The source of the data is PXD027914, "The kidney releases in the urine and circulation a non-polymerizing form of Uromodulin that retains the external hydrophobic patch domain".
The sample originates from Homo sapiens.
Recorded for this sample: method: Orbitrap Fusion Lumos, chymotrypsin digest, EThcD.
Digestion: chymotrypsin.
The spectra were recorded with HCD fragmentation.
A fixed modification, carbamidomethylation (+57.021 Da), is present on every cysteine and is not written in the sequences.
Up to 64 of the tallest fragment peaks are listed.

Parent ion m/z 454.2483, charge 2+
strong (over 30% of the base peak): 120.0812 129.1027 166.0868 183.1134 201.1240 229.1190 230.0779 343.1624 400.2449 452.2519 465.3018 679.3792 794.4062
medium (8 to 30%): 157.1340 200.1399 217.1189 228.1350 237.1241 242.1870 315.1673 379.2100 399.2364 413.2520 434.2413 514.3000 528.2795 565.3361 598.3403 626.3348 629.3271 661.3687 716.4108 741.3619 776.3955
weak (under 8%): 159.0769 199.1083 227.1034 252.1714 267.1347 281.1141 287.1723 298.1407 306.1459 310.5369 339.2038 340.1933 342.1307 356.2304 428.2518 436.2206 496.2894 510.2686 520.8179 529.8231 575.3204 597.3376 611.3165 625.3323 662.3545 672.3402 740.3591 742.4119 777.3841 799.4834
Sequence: LDNLKGTF
Certainty: 99%
Chemical formula: C41H66N10O13
Calculated monoisotopic mass: 906.4811 Da
Explained intensity: 58%
Backbone bonds with an ion: 6 of 7
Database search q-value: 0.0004
Residues whose order the peaks leave open: K5-G6
Labelled peaks: y1 at 166.09; immonium F at 120.08; y4 at 452.25; a2 at 201.12; y7 at 794.41; b2 at 229.12; y6 at 679.38; int DN at 230.08; b3 at 343.16; y5 at 565.34; int LK at 242.19; int NL-CO at 200.14; int NL at 228.14; y7-H2O at 776.40; y4-H2O at 434.24; y6-H2O at 661.37; a3 at 315.17; int NLKG at 413.25; y7-NH3 at 777.38; y2 at 267.13; int NLK at 356.23; y6-NH3 at 662.35; y3-H2O at 306.15; int KGT at 287.17; b7 at 742.41; y6(2+) at 340.19; int GT at 159.08